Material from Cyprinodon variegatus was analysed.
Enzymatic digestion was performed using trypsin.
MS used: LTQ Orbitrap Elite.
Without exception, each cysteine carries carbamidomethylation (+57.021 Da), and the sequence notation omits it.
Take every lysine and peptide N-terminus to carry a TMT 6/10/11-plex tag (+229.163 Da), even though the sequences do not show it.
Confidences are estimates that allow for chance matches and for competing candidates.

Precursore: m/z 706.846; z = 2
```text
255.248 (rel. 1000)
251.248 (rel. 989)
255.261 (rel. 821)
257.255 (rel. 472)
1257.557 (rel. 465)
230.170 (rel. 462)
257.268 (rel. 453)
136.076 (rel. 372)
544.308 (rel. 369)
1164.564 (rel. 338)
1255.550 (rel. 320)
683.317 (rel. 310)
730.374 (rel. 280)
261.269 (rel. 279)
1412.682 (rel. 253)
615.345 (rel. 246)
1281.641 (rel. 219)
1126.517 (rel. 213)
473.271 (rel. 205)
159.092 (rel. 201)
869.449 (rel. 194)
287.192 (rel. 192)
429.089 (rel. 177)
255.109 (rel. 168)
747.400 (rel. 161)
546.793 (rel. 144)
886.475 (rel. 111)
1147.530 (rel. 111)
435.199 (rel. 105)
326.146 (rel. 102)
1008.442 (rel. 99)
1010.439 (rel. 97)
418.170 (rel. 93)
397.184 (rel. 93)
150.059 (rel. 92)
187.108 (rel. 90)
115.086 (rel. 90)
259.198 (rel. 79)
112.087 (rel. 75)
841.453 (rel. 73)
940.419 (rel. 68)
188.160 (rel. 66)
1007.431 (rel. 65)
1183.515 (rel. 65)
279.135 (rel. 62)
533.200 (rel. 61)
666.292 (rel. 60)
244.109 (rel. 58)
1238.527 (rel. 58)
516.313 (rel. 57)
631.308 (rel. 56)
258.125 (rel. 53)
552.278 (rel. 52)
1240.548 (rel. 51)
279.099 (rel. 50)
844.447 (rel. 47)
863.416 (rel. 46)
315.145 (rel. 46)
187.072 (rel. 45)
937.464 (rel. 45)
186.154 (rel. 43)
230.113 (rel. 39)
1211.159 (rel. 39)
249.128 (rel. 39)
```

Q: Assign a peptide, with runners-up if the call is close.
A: GWAADRYDVM (0.99)

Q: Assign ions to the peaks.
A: y1 = 150.059; y2 = 249.128; y5 = 683.317; y7^2 = 435.199; y8 = 940.419; b1 = 287.192; b2 = 473.271; b3 = 544.308; b4 = 615.345; b5 = 730.374; b6 = 886.475; b8 = 1164.564; y5-NH3 = 666.292; b6-NH3 = 869.449; b8-NH3 = 1147.530; a1 = 259.198; a3 = 516.313; precursor = 1412.682; imm(R-NH3) = 112.087; imm(Y) = 136.076; imm(W) = 159.092; tag ion = 230.170

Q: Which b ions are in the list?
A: b1, b2, b3, b4, b5, b6 and b8.

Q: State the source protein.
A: Alcohol dehydrogenase 1 (A0A3Q2D7Y6), residues 116 to 125 (not unique: other genes encoding it, 1).

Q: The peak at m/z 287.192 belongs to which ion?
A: Assignment for m/z 287.192: b1, i.e. the first residue (G), charge 1+.

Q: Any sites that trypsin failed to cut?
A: 1, after R6.